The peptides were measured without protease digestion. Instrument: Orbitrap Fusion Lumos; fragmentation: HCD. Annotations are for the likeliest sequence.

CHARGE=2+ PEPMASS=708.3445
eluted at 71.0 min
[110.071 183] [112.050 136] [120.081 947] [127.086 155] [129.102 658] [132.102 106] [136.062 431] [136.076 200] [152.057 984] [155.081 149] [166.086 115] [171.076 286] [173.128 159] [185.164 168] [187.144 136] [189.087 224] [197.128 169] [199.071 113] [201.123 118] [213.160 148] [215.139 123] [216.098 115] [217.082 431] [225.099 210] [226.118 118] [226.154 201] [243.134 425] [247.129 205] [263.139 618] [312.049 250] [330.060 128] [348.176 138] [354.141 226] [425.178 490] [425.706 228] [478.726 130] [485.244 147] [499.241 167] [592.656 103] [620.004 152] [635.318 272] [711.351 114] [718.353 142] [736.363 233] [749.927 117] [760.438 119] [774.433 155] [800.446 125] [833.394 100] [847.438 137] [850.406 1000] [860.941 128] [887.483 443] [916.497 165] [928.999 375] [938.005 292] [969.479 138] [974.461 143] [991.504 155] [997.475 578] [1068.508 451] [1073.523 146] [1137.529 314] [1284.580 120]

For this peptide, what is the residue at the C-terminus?
L/I (leucine or isoleucine).

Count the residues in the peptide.
Length: 14 residues.

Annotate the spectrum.
132.102 y1, 348.176 y3, 991.504 y10, 225.099 b2, 354.141 b3, 425.178 b4, 635.318 b6, 736.363 b7, 850.406 b9, 425.706 b9++, 997.475 b10, 499.241 b10++, 1068.508 b11, 1284.580 b13, 243.134 y2-H2O, 718.353 b7-H2O, 1137.529 b12-H2O, 969.479 a10, 216.098 internal TGG, 110.071 imm. H, 120.081 imm. F

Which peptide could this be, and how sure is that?
SHEAPLTGGFASEI, confident

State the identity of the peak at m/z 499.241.
Ion b10++ is the peak at m/z 499.241: the first 10 residues (SHEAPLTGGF), charge 2+.